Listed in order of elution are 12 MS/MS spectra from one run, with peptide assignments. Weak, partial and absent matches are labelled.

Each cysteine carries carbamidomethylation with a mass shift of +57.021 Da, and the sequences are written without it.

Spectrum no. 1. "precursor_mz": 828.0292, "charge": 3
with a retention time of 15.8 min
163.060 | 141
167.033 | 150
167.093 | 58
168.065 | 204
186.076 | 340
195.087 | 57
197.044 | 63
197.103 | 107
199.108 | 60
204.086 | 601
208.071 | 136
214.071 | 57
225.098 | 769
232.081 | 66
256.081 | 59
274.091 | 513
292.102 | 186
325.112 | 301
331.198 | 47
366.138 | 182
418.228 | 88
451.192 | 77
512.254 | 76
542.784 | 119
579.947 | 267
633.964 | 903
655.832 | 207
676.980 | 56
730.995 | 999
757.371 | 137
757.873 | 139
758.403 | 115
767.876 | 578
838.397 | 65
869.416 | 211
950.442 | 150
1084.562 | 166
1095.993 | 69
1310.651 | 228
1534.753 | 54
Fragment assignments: -
Assignment: no peptide assigned
Measured neutral mass: 2481.066 Da

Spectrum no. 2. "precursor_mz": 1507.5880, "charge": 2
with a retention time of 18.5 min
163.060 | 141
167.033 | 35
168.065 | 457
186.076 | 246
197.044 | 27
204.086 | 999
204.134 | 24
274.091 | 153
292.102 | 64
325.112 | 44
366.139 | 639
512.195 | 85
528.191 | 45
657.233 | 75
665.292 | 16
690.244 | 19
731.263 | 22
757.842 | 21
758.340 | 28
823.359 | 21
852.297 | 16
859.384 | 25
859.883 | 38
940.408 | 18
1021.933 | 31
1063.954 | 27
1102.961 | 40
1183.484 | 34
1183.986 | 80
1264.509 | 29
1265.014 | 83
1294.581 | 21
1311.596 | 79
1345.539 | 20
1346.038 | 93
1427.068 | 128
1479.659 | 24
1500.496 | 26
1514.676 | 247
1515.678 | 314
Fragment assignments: 204.134: y2+, 665.292: y6+, 823.359: y8+, 168.065: HexNAc-2H2O, 186.076: HexNAc-H2O, 204.086: HexNAc, 366.139: HexHexNAc, 528.191: Hex2HexNAc, 757.842: Y1++, 859.384: Y2++, 940.408: Y3++, 1311.596: Y0+, 1514.676: Y1+, 758.340: Y1++ isotope, 859.883: Y2++ isotope, 1515.678: Y1+ isotope
Assignment: FLNNGTCTAEGK plus an N-glycan near 1703 Da; its composition is open [90%]
Measured neutral mass: 3013.161 Da

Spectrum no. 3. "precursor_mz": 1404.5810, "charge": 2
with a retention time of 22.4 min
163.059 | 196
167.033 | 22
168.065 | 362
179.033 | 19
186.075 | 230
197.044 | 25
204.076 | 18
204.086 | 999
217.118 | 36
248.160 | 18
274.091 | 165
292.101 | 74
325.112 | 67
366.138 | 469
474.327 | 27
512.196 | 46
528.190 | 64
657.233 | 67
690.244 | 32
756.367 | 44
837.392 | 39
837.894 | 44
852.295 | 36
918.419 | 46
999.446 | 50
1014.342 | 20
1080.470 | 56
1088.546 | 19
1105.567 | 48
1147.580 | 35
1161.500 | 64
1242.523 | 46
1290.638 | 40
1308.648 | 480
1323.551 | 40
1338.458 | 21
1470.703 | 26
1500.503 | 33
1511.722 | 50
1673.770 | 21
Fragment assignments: 248.160: y2+, 474.327: y4+, 168.065: HexNAc-2H2O, 186.075: HexNAc-H2O, 204.086: HexNAc, 366.138: HexHexNAc, 528.190: Hex2HexNAc, 756.367: Y2++, 837.392: Y3++, 918.419: Y4++, 999.446: Y5++, 1105.567: Y0+, 1308.648: Y1+, 1511.722: Y2+, 1673.770: Y3+, 837.894: Y3++ isotope
Assignment: ENATTDLLTK with an N-glycan of about 1703 Da, composition not settled [90%]
Measured neutral mass: 2807.147 Da

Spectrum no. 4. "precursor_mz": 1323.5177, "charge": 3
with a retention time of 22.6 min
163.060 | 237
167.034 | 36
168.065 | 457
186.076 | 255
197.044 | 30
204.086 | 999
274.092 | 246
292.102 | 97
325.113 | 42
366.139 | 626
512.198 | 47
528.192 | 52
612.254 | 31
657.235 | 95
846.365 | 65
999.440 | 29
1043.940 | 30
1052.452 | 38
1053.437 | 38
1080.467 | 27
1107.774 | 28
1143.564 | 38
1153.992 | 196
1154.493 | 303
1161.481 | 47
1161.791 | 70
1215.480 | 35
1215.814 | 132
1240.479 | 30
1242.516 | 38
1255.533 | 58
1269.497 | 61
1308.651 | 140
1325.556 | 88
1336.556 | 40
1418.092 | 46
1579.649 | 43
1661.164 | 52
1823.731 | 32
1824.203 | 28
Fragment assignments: -
Assignment: none found
Measured neutral mass: 3967.531 Da

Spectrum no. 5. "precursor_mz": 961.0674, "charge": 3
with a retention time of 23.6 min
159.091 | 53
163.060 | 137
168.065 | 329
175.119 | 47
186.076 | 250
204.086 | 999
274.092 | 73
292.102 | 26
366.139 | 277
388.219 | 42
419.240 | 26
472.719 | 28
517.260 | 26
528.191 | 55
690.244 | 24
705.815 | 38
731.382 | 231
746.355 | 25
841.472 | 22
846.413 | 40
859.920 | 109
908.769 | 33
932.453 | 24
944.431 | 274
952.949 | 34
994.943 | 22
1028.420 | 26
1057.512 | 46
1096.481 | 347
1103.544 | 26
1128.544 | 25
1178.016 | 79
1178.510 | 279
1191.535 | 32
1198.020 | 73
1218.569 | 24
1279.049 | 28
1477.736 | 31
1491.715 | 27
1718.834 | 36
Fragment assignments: 388.219: y4+, 517.260: y5+, 944.431: y9+, 472.719: y9++, 1057.512: y10+, 1128.544: y11+, 1028.420: b9-NH3+, 168.065: HexNAc-2H2O, 186.076: HexNAc-H2O, 204.086: HexNAc, 366.139: HexHexNAc, 528.191: Hex2HexNAc, 994.943: Y0++, 1096.481: Y1++, 1198.020: Y2++, 1279.049: Y3++, 159.091: W immonium
Assignment: WNNTGCQALPSQDEGPSK, glycosylated (about 892 Da of glycan, composition uncertain) [90%]
Measured neutral mass: 2880.180 Da

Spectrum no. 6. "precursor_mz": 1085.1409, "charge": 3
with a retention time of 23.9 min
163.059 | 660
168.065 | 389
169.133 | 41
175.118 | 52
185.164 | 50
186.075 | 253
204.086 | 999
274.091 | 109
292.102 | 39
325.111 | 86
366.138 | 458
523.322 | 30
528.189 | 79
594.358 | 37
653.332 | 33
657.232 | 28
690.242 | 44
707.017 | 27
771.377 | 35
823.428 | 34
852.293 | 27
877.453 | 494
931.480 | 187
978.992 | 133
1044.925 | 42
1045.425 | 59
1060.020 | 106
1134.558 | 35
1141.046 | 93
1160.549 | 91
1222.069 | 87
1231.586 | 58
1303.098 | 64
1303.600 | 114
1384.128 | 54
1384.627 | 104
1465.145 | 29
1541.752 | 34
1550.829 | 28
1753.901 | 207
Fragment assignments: 175.118: y1+, 523.322: b6+, 594.358: b7+, 823.428: b10+, 185.164: a2+, 168.065: HexNAc-2H2O, 186.075: HexNAc-H2O, 204.086: HexNAc, 366.138: HexHexNAc, 528.189: Hex2HexNAc, 707.017: Y3+++, 877.453: Y1++, 978.992: Y2++, 1060.020: Y3++, 1141.046: Y4++, 1222.069: Y5++, 1550.829: Y0+, 1753.901: Y1+
Assignment: LVGGPVAGGDPNQTIR plus an N-glycan near 1703 Da; its composition is open [90%]
Measured neutral mass: 3252.401 Da

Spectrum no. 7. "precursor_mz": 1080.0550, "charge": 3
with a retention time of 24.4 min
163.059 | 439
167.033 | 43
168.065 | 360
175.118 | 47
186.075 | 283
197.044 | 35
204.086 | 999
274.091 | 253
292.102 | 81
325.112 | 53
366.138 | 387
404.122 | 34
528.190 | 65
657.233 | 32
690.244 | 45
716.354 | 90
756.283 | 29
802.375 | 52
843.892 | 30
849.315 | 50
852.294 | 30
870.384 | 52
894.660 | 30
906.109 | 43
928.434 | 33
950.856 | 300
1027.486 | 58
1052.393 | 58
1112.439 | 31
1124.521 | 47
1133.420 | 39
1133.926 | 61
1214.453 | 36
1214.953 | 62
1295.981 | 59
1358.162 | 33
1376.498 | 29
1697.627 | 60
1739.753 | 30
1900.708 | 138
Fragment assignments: -
Assignment: unknown
Measured neutral mass: 3237.143 Da

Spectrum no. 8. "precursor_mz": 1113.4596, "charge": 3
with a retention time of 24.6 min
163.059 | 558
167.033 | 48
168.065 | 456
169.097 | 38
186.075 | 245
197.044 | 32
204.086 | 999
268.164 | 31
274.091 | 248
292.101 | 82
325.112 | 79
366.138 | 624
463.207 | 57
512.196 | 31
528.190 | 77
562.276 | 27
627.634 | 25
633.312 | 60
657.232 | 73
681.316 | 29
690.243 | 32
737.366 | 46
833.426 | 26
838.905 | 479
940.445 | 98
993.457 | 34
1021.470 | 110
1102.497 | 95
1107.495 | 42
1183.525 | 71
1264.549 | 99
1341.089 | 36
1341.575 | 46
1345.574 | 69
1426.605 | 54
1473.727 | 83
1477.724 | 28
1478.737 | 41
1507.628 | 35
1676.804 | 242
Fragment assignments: 463.207: y3+, 562.276: y4+, 633.312: y5+, 833.426: y7+, 993.457: y8+, 1107.495: y9+, 169.097: b2+, 268.164: b3+, 168.065: HexNAc-2H2O, 186.075: HexNAc-H2O, 204.086: HexNAc, 366.138: HexHexNAc, 528.190: Hex2HexNAc, 681.316: Y3+++, 737.366: Y0++, 838.905: Y1++, 940.445: Y2++, 1021.470: Y3++, 1102.497: Y4++, 1183.525: Y5++, 1473.727: Y0+, 1676.804: Y1+
Assignment: APVVNCSIAVCQR with an N-glycan of about 1865 Da, composition not settled [90%]
Measured neutral mass: 3337.357 Da

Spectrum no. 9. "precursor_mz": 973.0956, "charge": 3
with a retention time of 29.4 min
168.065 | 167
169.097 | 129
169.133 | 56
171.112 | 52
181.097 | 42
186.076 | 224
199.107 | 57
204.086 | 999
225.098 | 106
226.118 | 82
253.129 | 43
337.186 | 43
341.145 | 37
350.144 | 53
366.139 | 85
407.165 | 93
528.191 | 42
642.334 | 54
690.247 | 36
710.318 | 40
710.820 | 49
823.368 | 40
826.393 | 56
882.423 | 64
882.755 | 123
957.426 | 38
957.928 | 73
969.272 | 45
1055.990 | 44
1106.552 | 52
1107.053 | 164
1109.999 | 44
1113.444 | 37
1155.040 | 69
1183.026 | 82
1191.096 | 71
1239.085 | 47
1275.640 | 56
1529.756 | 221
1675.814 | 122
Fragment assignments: -
Assignment: not identified
Measured neutral mass: 2916.265 Da

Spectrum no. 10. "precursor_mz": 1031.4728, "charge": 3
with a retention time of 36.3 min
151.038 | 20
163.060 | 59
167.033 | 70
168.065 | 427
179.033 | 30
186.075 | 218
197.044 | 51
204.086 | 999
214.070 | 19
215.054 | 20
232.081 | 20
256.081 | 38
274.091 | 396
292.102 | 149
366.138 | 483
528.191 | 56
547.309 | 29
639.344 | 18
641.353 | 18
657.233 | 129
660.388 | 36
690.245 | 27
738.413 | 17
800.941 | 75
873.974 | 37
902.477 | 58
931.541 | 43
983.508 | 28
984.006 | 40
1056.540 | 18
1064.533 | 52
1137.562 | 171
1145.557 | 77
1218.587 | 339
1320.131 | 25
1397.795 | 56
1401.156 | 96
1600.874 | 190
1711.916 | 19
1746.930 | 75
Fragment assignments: 547.309: y5+, 660.388: y6+, 931.541: y9+, 639.344: b7+, 738.413: b8+, 641.353: y13-NH3++, 168.065: HexNAc-2H2O, 186.075: HexNAc-H2O, 204.086: HexNAc, 274.091: NeuAc-H2O, 292.102: NeuAc, 366.138: HexHexNAc, 528.191: Hex2HexNAc, 657.233: HexHexNAcNeuAc, 800.941: Y1++, 873.974: Y1+Fuc++, 902.477: Y2++, 983.508: Y3++, 1064.533: Y4++, 1145.557: Y5++, 1397.795: Y0+, 1600.874: Y1+, 1746.930: Y1+Fuc+, 984.006: Y3++ isotope
Assignment: VPGN[Glycan:HexNAc3Hex4Fuc1NeuAc1]VTAVLGETLK [90%]
Chemical formula: C127H214N20O67; Measured neutral mass: 3091.397 Da

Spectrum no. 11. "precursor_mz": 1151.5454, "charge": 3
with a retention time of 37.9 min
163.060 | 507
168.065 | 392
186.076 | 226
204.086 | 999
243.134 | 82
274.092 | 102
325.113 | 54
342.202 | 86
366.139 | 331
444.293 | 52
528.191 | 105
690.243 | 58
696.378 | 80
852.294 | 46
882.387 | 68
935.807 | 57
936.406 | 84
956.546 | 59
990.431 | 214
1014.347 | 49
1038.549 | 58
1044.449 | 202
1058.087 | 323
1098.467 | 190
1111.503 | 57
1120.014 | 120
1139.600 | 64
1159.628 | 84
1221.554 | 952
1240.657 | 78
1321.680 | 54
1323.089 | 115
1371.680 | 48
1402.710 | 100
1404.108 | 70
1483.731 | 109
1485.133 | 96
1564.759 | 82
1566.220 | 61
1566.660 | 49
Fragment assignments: -
Assignment: unknown
Measured neutral mass: 3451.614 Da

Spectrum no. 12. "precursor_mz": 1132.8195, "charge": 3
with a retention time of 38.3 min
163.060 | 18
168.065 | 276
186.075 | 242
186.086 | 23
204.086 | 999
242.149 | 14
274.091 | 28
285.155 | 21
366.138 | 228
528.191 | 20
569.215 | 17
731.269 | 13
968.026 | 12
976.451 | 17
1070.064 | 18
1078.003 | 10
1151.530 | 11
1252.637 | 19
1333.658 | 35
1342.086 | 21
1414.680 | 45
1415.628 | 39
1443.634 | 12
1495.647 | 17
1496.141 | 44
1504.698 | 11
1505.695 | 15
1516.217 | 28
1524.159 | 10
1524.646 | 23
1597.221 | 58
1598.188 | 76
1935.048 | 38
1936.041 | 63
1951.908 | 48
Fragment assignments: -
Assignment: unassigned
Measured neutral mass: 3395.437 Da

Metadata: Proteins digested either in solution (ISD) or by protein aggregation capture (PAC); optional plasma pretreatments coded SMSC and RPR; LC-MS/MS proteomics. Digested with trypsin. Fragmentation type: HCD.